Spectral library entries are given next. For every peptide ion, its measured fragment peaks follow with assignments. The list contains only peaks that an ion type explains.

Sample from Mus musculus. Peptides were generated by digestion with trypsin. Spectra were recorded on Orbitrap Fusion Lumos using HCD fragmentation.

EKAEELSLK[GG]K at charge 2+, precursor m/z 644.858
129.102   97 <y1-H2O>
147.112   22 <y1>
240.134   80 <b2-H2O>
311.171   24 <b3-H2O>
329.182   31 <b3>
389.251   48 <y2>
589.363   58 <y4>
635.852   87 <precursor-H2O^2+>
702.451   39 <y5>
831.490   52 <y6>
960.531   50 <y7>
1031.568   100 <y8>
ID confidence: 0.99

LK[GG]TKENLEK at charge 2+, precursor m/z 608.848
129.102   72 <y1-H2O>
130.086   16 <y1-NH3>
147.112   39 <y1>
258.145   23 <y2-H2O>
276.155   20 <y2>
356.229   18 <b2>
457.277   19 <b3>
503.291   16 <y4>
552.311   34 <y8^2+>
599.844   24 <precursor-H2O^2+>
861.469   100 <y7>
1070.597   36 <b8>
ID confidence: 0.99